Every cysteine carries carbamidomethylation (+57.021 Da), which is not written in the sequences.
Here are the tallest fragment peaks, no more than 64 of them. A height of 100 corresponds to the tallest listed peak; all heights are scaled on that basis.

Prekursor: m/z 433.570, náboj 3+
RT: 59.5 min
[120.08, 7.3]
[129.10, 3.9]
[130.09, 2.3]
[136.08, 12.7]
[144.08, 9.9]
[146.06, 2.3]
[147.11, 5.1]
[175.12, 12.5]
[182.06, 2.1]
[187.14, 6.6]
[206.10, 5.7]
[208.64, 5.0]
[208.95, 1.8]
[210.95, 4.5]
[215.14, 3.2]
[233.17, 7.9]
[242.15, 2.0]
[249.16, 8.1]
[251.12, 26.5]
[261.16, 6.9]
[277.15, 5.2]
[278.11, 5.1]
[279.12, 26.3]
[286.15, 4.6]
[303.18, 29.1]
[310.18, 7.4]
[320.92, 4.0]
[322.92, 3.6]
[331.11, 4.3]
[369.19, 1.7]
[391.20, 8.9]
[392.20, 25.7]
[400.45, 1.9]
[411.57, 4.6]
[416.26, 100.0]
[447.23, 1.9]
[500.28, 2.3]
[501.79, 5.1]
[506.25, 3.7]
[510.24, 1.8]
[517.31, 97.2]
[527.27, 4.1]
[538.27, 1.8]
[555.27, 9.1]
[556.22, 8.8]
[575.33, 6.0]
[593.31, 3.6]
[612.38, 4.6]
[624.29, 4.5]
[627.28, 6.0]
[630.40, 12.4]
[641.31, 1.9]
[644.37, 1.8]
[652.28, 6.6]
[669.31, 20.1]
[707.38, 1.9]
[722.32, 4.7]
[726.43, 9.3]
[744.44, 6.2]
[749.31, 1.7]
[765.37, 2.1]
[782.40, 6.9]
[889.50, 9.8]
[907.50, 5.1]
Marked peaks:
416.26	y3
517.31	y4
303.18	y2
251.12	a2
279.12	b2
392.20	b3
669.31	b5
136.08	imm(Y)
175.12	y1
630.40	y5
889.50	y7-H2O
726.43	y6-H2O
555.27	b4
391.20	int. LYN
249.16	int. LY-CO
233.17	int. FL-CO
120.08	imm(F)
782.40	b6
261.16	int. FL
187.14	int. LT-CO
652.28	b5-NH3
744.44	y6
575.33	y9-H2O 2+
277.15	int. LY
907.50	y7
278.11	int. YN
501.79	y8-H2O 2+
208.64	y3 2+
286.15	y2-NH3
612.38	y5-H2O
215.14	int. LT
500.28	y4-NH3
765.37	b6-NH3
242.15	int. LQ
641.31	a5
538.27	int. FLYN
Proposed peptide: MFLYNLTLQR (confidence 99%)
Formula: C60H95N15O15S | Theoretical neutral mass: 1297.6853 Da | Share of listed intensity explained: 82% | Cleavages seen: 8 of 9 | From protein: Splicing factor 3B subunit 3 (SF3B3, Q15393) | Protein's organism: Homo sapiens

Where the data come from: The sample was prepared from Homo sapiens. The enzyme used for digestion was trypsin. Fragmentation | HCD.